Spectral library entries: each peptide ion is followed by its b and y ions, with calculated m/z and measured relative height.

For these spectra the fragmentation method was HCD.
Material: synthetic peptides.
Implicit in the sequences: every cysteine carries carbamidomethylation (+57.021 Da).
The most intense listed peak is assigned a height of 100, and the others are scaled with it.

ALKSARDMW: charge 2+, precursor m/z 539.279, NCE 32
185.1284	6	b2
205.0972	8	y1
336.1376	2	y2
371.7140	4	b7^2
400.2554	2	b4
437.2342	3	b8^2
447.2185	35	y7^2
503.7606	8	y8^2
607.2657	3	y4
678.3028	15	y5
742.4206	4	b7
765.3348	100	y6
873.4611	5	b8
893.4298	54	y7
1006.5139	2	y8

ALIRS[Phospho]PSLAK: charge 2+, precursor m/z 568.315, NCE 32
147.1128	98	y1
185.1284	21	b2
218.1499	100	y2
298.2125	2	b3
331.2340	21	y3
403.2020	6	b7^2
418.2660	5	y4
419.7128	4	y7^2
454.3136	19	b4
459.7440	2	b8^2
476.2548	13	y8^2
515.3188	81	y5
532.7968	7	y9^2
621.3120	41	b5
682.3171	4	y6
805.3968	20	b7
918.4808	20	b8
951.5023	9	y8
989.5179	39	b9

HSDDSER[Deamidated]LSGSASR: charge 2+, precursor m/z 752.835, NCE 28
175.1190	11	y1
225.0982	100	b2
262.1510	8	y2
333.1881	7	y3
340.1252	28	b3
420.2201	7	y4
455.1521	49	b4
477.2416	23	y5
542.1841	10	b5
564.2736	59	y6
671.2267	18	b6
677.3577	77	y7
828.3118	6	b7
834.4428	18	y8
941.3959	9	b8
963.4854	7	y9
1028.4280	4	b9
1050.5175	29	y10
1165.5443	18	y11
1280.5713	38	y12
1367.6034	43	y13